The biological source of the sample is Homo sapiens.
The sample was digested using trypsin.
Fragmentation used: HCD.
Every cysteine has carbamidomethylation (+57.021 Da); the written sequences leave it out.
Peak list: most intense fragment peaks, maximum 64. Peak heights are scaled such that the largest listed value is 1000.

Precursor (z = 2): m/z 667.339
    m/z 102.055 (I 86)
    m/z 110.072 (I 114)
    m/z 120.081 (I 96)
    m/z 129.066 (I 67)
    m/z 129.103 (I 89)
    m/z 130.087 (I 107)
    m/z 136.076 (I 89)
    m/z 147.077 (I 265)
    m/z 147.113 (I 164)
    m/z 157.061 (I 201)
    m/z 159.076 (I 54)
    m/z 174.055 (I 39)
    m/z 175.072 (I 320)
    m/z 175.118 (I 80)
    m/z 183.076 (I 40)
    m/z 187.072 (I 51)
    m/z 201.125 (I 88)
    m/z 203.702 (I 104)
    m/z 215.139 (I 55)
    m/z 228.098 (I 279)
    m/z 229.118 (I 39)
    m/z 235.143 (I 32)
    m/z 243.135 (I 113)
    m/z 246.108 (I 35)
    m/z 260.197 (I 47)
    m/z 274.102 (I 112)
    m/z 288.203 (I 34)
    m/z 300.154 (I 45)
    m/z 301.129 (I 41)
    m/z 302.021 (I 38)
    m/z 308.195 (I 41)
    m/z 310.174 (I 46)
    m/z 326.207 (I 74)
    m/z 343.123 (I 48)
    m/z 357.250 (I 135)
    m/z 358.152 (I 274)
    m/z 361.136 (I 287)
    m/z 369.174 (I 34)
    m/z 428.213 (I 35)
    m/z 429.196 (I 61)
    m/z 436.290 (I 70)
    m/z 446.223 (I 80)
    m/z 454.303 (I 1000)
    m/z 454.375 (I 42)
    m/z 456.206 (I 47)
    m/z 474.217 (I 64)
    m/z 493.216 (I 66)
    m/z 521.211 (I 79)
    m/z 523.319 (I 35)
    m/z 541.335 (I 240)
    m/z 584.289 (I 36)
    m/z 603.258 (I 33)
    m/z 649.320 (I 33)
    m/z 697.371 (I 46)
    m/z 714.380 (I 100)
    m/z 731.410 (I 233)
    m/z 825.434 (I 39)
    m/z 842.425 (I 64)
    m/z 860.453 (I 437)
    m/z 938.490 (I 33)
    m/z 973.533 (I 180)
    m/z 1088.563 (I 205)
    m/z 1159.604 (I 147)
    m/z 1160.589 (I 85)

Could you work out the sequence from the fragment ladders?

Since the precursor at m/z 667.339 has charge 2+, its neutral mass is 1332.663 Da.

With water plus a proton (19.018) as the starting point, the y ladder from the C-terminus reads:
y1 147.113: +128.095 = K
y2 260.197: +113.084 = L/I
y3 357.250: +97.053 = P
y4 454.303: +97.053 = P
y5 541.335: +87.032 = S
y6 731.410: +190.075 = W(+3.99)
y7 860.453: +129.043 = E
y8 973.533: +113.080 = L/I
y9 1088.563: +115.030 = D
y10 1159.604: +71.041 = A
End of the y ladder to MH+: 174.07 = possibly S + S

Starting from a proton (1.007), the b series reads from the N-terminus:
b2 175.072: +174.065 = possibly S + S
b3 246.108: +71.036 = A
b4 361.136: +115.028 = D
b5 474.217: +113.081 = L/I
b6 603.258: +129.041 = E

Result: (174.065 Da)ADLEW[+3.9949]SPPLK, incomplete where a mass is shown. Read L as L or I.

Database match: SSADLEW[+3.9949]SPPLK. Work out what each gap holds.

The gap of 174.065 is SS, calculated 174.064.
Peptide mass: 1332.656 Da (calculated).

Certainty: fairly confident, 90%
Fragment annotation:
102.055 → immonium E
129.103 → y1-18
130.087 → y1-17
147.077 → a2
147.113 → y1
157.061 → b2-18
159.076 → SA internal
175.072 → b2
187.072 → AD internal
201.125 → DL-28 internal
215.139 → LE-28 internal
228.098 → b3-18
229.118 → DL internal
243.135 → LE internal
246.108 → b3
260.197 → y2
274.102 → SAD internal
300.154 → ADL internal
308.195 → PPL internal
343.123 → b4-18
357.250 → y3
361.136 → b4
429.196 → ADLE internal
436.290 → y4-18
446.223 → a5
454.303 → y4
456.206 → b5-18
474.217 → b5
523.319 → y5-18
541.335 → y5
603.258 → b6
714.380 → y6-17
731.410 → y6
860.453 → y7
973.533 → y8
1088.563 → y9
1159.604 → y10